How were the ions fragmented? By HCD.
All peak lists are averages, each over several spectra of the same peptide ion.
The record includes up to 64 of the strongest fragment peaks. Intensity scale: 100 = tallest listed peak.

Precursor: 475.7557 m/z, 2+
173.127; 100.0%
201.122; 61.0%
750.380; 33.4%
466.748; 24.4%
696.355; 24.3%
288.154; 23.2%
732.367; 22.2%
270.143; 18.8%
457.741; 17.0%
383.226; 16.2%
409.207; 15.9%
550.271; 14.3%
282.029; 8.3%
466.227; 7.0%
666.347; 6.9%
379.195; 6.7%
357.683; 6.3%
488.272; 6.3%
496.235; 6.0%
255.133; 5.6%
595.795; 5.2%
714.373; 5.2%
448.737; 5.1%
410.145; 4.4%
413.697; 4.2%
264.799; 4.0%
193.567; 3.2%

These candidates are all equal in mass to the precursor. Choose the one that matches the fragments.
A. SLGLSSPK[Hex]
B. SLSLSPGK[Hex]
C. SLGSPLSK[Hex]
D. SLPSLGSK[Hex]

B, that is, SLSLSPGK[Hex]. How many b and y ions match? 2 for A, 5 for B, 2 for C and 2 for D.

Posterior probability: 99%
What each peak is: 550.27 is y4, 750.38 is y6, 201.12 is b2, 288.15 is b3, 488.27 is b5, 732.37 is y6-H2O, 270.14 is b3-H2O, 383.23 is b4-H2O, 173.13 is a2, 466.75 is prec-H2O++